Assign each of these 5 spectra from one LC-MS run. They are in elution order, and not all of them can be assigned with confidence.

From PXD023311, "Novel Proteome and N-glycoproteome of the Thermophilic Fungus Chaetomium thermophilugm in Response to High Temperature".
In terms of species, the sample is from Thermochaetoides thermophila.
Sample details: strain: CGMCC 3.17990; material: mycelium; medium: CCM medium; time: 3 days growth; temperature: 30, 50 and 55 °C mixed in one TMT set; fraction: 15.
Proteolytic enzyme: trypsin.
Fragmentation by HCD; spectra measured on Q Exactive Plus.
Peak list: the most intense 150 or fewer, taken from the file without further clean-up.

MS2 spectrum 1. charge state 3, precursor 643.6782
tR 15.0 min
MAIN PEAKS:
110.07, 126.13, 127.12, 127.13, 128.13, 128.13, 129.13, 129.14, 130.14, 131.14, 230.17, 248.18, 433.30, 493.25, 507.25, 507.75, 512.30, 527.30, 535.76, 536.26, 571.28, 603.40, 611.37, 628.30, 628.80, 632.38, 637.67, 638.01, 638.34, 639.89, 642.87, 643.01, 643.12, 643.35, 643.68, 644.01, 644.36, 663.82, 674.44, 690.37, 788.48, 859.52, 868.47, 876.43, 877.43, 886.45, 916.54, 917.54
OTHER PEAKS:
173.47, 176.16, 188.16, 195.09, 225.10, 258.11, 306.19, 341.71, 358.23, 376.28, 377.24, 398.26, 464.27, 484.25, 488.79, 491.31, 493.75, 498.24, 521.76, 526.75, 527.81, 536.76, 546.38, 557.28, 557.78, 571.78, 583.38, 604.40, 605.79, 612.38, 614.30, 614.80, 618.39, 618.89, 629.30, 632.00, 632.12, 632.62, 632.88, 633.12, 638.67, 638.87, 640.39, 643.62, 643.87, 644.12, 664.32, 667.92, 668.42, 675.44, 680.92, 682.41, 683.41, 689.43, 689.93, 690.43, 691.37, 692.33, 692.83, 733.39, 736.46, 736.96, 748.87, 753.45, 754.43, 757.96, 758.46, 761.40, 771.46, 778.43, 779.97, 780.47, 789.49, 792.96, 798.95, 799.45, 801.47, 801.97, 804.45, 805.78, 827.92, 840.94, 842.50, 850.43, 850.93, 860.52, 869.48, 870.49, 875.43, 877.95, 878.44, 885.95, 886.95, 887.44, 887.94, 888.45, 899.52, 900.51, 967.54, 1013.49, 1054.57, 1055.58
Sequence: unidentified

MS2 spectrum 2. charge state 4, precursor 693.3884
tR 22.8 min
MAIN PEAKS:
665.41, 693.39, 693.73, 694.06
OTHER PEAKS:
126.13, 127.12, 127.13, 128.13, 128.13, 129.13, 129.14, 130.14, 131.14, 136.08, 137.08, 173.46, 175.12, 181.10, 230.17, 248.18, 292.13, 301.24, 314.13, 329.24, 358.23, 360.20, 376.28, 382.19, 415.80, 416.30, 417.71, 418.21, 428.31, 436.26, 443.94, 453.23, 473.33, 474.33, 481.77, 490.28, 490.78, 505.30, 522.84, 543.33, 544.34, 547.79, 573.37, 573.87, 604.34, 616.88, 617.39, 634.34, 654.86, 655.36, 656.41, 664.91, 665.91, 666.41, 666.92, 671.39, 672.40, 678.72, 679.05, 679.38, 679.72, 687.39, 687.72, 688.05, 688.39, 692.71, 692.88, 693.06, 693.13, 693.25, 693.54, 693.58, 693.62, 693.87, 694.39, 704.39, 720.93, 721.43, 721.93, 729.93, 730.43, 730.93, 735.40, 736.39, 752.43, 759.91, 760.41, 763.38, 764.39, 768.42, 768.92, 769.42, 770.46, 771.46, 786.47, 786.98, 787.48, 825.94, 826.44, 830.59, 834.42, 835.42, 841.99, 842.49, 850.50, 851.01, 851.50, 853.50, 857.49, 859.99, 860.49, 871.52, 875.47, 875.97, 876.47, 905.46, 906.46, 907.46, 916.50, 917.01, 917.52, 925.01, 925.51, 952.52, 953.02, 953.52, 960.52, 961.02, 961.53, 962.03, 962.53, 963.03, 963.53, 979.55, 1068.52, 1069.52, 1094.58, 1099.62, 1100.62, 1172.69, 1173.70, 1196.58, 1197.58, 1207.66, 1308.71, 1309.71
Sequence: (tmt)-QFEEAAYQLEPSTVDK(tmt)PK(tmt) with an M+3 precursor
Reliability: high, 99%
Matched intensity: 23%
Protein: Peptidyl-prolyl cis-trans isomerase (CTHT_0070070, G0SHH8)
Peak assignments: 126.13: reporter ion, 127.12: reporter ion, 127.13: reporter ion, 128.13: reporter ion, 128.13: reporter ion, 129.13: reporter ion, 129.14: reporter ion, 130.14: reporter ion, 131.14: reporter ion, 136.08: immonium Y, 137.08: immonium Y 13C, 230.17: cleaved tag, 292.13: int(YQ), 314.13: int(EPS), 358.23: b1, 376.28: y1, 415.80: y3^2, 416.30: y3^2 13C, 443.94: y8^3, 473.33: y2, 474.33: y2 13C, 505.30: b2, 522.84: y5^2, 573.37: y6^2, 573.87: y6^2 13C, 616.88: y7^2, 617.39: y7^2 13C, 634.34: b3, 656.41: y8-H2O^2, 665.41: y8^2, 665.91: y8^2 13C, 666.41: y8^2 13C2, 666.92: y8^2 13C3, 720.93: y9-H2O^2, 721.43: y9-H2O^2 13C, 721.93: y9-H2O^2 13C2, 729.93: y9^2, 730.43: y9^2 13C, 730.93: y9^2 13C2, 763.38: b4, 764.39: b4 13C, 786.47: y10^2, 786.98: y10^2 13C, 787.48: y10^2 13C2, 830.59: y3, 834.42: b5, 835.42: b5 13C, 841.99: y11-NH3^2, 842.49: y11-NH3^2 13C, 850.50: y11^2, 851.01: y11^2 13C, 857.49: int(PSTVDK(tmt)), 905.46: b6, 906.46: b6 13C, 907.46: b6 13C2, 1068.52: b7, 1069.52: b7 13C, 1196.58: b8, 1197.58: b8 13C

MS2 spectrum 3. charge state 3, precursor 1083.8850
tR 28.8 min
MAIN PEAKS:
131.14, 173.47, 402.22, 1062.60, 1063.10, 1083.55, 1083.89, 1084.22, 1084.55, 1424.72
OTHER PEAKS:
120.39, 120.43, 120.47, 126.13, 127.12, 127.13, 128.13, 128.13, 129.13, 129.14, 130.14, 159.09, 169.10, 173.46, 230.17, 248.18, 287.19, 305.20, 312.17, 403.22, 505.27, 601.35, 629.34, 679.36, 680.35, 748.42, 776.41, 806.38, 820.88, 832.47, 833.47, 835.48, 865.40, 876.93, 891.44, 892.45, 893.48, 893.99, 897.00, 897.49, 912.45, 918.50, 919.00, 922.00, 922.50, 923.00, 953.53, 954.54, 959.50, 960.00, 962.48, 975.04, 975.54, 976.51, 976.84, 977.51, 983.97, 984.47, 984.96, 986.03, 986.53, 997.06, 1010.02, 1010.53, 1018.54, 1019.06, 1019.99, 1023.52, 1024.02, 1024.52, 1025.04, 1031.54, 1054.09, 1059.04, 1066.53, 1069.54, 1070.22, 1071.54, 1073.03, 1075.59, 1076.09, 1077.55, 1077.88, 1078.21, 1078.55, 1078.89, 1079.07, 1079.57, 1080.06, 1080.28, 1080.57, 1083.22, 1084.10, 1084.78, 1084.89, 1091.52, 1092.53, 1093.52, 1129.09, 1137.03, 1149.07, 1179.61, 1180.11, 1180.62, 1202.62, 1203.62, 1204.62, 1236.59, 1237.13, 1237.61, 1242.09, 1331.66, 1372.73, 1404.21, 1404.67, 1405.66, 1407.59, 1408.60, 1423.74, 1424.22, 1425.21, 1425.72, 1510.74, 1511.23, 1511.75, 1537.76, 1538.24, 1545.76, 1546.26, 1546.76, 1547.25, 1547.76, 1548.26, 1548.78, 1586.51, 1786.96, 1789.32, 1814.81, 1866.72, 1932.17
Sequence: (tmt)-GN(deam)NIFDAEWQGPK(tmt)EPSGEGVYALGPR with an M+2 precursor
Reliability: medium, 70%
Peak assignments: 126.13: reporter ion, 127.12: reporter ion, 127.13: reporter ion, 128.13: reporter ion, 128.13: reporter ion, 129.13: reporter ion, 129.14: reporter ion, 130.14: reporter ion, 131.14: reporter ion, 159.09: immonium W, 230.17: cleaved tag, 287.19: b1, 312.17: y3-NH3, 402.22: b2, 403.22: b2 13C, 629.34: b4, 748.42: a5, 776.41: b5, 832.47: y8, 833.47: y8 13C, 891.44: b6, 892.45: b6 13C, 893.48: y15^2, 893.99: y15^2 13C, 922.00: y16^2, 922.50: y16^2 13C, 923.00: y16^2 13C2, 962.48: b7, 986.03: y17^2, 986.53: y17^2 13C, 1018.54: y10, 1023.52: b14^2, 1024.02: b14^2 13C, 1024.52: b14^2 13C2, 1077.55: precursor-NH3^3, 1077.88: precursor-NH3^3 13C, 1078.21: precursor-NH3^3 13C2, 1078.55: precursor-NH3^3 13C3, 1079.07: y18^2, 1079.57: y18^2 13C, 1083.22: precursor^3, 1083.55: precursor^3 13C, 1083.89: precursor^3 13C2, 1084.22: precursor^3 13C3, 1091.52: b8, 1092.53: b8 13C, 1093.52: b8 13C2, 1202.62: y12, 1203.62: y12 13C, 1204.62: y12 13C2, 1331.66: y13, 1405.66: b10, 1423.74: y24^2

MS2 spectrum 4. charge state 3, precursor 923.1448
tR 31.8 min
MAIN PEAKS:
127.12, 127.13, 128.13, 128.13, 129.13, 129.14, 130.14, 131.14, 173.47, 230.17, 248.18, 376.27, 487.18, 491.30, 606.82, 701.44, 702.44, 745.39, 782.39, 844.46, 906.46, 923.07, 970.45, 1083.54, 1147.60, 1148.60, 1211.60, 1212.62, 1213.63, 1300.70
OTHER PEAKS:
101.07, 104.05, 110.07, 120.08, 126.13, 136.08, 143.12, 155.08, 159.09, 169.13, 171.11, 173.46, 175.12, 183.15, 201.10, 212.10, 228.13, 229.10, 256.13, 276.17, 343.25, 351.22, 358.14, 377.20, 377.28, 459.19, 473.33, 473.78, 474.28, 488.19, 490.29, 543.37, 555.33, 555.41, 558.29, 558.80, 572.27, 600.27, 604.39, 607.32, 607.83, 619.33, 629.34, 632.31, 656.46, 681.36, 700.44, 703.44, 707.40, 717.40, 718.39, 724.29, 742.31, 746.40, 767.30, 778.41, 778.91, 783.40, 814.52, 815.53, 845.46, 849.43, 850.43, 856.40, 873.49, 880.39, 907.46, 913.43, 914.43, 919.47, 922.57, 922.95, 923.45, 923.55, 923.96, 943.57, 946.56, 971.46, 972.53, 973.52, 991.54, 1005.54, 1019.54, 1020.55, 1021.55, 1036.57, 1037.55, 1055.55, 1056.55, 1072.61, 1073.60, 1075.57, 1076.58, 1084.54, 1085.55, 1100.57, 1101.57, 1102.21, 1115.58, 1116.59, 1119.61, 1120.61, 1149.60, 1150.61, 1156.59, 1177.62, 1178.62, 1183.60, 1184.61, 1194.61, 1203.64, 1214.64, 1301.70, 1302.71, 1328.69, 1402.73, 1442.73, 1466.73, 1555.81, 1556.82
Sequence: (tmt)-M(ox)LEYMGLQPGTPMEEIPIDK(tmt) with an M+1 precursor
Reliability: high, 99%
Matched intensity: 60%
Protein: 3-isopropylmalate dehydratase (CTHT_0030240, G0S3Q4)
Peak assignments: 101.07: immonium Q, 104.05: immonium M, 126.13: reporter ion, 127.12: reporter ion, 127.13: reporter ion, 128.13: reporter ion, 128.13: reporter ion, 129.13: reporter ion, 129.14: reporter ion, 130.14: reporter ion, 131.14: reporter ion, 136.08: immonium Y, 230.17: cleaved tag, 256.13: int(PGT), 351.22: y4^2, 358.14: int(PME), 376.27: y1, 377.20: b1, 377.28: y1 13C, 459.19: int(TPME), 487.18: int(PMEE), 488.19: int(PMEE) 13C, 490.29: b2, 491.30: y2, 555.33: b3-CH4SO, 600.27: int(PMEEI), 604.39: y3, 619.33: b3, 701.44: y4, 702.44: y4 13C, 703.44: y4 13C2, 718.39: b4-CH4SO, 778.41: y12^2, 778.91: y12^2 13C, 782.39: b4, 783.40: b4 13C, 814.52: y5, 815.53: y5 13C, 849.43: b5-CH4SO, 850.43: b5-CH4SO 13C, 906.46: b6-CH4SO, 907.46: b6-CH4SO 13C, 913.43: b5, 914.43: b5 13C, 943.57: y6, 970.45: b6, 971.46: b6 13C, 1019.54: b7-CH4SO, 1020.55: b7-CH4SO 13C, 1021.55: b7-CH4SO 13C2, 1055.55: a7, 1056.55: a7 13C, 1072.61: y7, 1073.60: y7 13C, 1083.54: b7, 1084.54: b7 13C, 1085.55: b7 13C2, 1147.60: b8-CH4SO, 1148.60: b8-CH4SO 13C, 1149.60: b8-CH4SO 13C2, 1150.61: b8-CH4SO 13C3, 1183.60: a8, 1184.61: a8 13C, 1203.64: y8, 1211.60: b8, 1300.70: y9, 1301.70: y9 13C, 1302.71: y9 13C2, 1402.73: b11-CH4SO, 1555.81: y12, 1556.82: y12 13C

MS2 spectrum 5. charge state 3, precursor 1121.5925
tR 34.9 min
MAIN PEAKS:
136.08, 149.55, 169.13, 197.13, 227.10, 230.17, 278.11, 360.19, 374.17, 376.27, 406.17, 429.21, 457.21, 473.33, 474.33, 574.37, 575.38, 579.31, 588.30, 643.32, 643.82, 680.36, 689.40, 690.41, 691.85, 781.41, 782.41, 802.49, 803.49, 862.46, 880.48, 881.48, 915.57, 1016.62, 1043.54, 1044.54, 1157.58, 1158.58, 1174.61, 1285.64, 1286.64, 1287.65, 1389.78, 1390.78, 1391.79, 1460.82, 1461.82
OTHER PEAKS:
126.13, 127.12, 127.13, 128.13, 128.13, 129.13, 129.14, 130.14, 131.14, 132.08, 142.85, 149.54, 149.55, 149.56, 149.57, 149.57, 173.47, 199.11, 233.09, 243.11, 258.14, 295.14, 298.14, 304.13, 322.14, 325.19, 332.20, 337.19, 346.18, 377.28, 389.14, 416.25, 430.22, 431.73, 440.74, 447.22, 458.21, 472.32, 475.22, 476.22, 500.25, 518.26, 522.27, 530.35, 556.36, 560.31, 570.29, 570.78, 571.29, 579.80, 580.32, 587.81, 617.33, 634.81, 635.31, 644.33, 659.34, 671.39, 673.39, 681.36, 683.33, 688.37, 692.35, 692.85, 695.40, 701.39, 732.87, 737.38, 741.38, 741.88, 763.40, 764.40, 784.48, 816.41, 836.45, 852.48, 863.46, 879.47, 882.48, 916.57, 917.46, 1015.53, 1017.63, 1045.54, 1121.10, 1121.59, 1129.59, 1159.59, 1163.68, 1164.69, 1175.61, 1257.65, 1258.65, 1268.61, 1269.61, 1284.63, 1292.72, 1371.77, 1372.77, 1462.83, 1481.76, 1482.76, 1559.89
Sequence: (tmt)-WYTTVYNQPVYSAVAPEFTLLDTPK(tmt) with an M+1 precursor
Reliability: high, 99%
Matched intensity: 80%
Protein: Elongation factor 1-gamma-like protein (CTHT_0067860, G0SGX0)
Peak assignments: 126.13: reporter ion, 127.12: reporter ion, 127.13: reporter ion, 128.13: reporter ion, 128.13: reporter ion, 129.13: reporter ion, 129.14: reporter ion, 130.14: reporter ion, 131.14: reporter ion, 136.08: immonium Y, 169.13: int(PV-CO), 197.13: int(PV), 199.11: int(TP), 227.10: int(PE), 230.17: cleaved tag, 243.11: int(NQ), 258.14: int(SAV), 278.11: int(YN), 298.14: int(APE), 304.13: int(YSA-H2O), 322.14: int(YSA), 325.19: int(QPV), 360.19: int(PVY), 374.17: int(PEF), 376.27: y1, 377.28: y1 13C, 406.17: int(YNQ), 416.25: b1, 447.22: int(PVYS), 473.33: y2, 474.33: y2 13C, 475.22: int(PEFT), 476.22: int(PEFT) 13C, 518.26: int(PVYSA), 556.36: y3-H2O, 574.37: y3, 575.38: y3 13C, 579.31: b2, 580.32: b2 13C, 588.30: int(PEFTL), 617.33: int(PVYSAV), 671.39: y4-H2O, 680.36: b3, 681.36: b3 13C, 689.40: y4, 690.41: y4 13C, 695.40: y10^2, 701.39: int(PEFTLL), 763.40: b4-H2O, 764.40: b4-H2O 13C, 781.41: b4, 782.41: b4 13C, 784.48: y5-H2O, 802.49: y5, 803.49: y5 13C, 852.48: a5, 862.46: b5-H2O, 863.46: b5-H2O 13C, 880.48: b5, 881.48: b5 13C, 882.48: b5 13C2, 915.57: y6, 916.57: y6 13C, 1016.62: y7, 1017.63: y7 13C, 1043.54: b6, 1044.54: b6 13C, 1045.54: b6 13C2, 1129.59: a7, 1157.58: b7, 1158.58: b7 13C, 1159.59: b7 13C2, 1163.68: y8, 1164.69: y8 13C, 1257.65: a8, 1258.65: a8 13C, 1268.61: b8-NH3, 1269.61: b8-NH3 13C, 1285.64: b8, 1286.64: b8 13C, 1287.65: b8 13C2, 1292.72: y9, 1371.77: y10-H2O, 1372.77: y10-H2O 13C, 1389.78: y10, 1390.78: y10 13C, 1391.79: y10 13C2, 1460.82: y11, 1461.82: y11 13C, 1462.83: y11 13C2, 1481.76: b10, 1482.76: b10 13C, 1559.89: y12